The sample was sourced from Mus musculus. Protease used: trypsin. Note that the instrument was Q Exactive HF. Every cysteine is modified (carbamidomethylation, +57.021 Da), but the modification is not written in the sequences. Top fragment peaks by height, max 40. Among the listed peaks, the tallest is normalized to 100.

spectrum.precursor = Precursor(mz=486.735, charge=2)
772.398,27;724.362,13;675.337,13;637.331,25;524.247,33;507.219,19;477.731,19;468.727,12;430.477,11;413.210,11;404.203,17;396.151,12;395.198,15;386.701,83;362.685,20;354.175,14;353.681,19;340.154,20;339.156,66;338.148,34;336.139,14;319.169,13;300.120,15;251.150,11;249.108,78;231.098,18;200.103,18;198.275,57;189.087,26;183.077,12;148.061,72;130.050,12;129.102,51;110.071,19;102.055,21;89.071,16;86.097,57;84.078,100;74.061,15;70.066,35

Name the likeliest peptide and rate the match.
KEEHLSTE (fairly high)

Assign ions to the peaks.
74.061: T immonium
86.097: L/I immonium
102.055: E immonium
110.071: H immonium
130.050: y1-H2O
148.061: y1
189.087: int. ST
231.098: y2-H2O
249.108: y2
251.150: int. HL
319.169: b5++
336.139: y3
353.681: b6-H2O++
354.175: b6-NH3++
362.685: b6++
396.151: int. EEH
404.203: b7-H2O++
413.210: b7++
477.731: precursor-H2O++
507.219: b4-NH3
524.247: b4
637.331: b5
724.362: b6

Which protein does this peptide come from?
Villin-1 (Vil1, Q62468), residues 789 to 796.

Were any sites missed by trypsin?
1, located after K1.